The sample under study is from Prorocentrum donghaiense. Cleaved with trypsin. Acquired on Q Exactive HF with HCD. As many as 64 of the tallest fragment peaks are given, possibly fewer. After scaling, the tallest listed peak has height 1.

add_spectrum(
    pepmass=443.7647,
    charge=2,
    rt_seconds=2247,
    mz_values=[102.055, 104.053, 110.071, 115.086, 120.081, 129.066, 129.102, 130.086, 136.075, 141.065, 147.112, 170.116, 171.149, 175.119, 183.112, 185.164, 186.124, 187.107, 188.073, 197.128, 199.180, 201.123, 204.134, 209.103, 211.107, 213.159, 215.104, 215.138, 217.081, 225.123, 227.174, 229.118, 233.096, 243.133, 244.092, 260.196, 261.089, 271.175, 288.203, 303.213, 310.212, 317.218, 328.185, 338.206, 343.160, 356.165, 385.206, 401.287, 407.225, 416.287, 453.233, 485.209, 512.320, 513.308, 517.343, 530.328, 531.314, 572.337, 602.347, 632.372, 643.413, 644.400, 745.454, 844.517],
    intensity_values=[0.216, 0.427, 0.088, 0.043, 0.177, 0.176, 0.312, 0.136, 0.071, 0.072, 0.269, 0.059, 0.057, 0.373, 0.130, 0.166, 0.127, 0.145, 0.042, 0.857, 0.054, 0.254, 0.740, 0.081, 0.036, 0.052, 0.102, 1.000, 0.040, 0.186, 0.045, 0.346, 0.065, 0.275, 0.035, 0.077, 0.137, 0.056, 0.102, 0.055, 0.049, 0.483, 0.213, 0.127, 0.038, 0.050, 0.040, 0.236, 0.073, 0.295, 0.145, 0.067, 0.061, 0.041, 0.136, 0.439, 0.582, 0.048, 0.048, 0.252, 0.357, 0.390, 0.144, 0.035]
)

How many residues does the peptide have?
Length: 8 residues.

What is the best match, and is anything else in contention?
  ELLDVLGK: confident, 99%

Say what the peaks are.
215.138 → a2
204.134 → y2
531.314 → y5
317.218 → y3
644.400 → y6
229.118 → internal-LD
129.102 → y1-H2O
416.287 → y4
243.133 → b2
147.112 → y1
201.123 → internal-LD-CO
102.055 → a1
328.185 → internal-LDV
225.123 → b2-H2O
185.164 → internal-VL-CO
453.233 → b4-H2O
187.107 → y2-NH3
130.086 → y1-NH3
186.124 → y2-H2O
338.206 → b3-H2O
215.104 → internal-DV
199.180 → internal-LL-CO
213.159 → internal-VL
227.174 → internal-LL
513.308 → y5-H2O
385.206 → internal-DVLG

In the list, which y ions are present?
y1, y2, y3, y4, y5 and y6.

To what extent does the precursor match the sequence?
That is an error of -2.6 ppm, since the calculated m/z is 443.7658.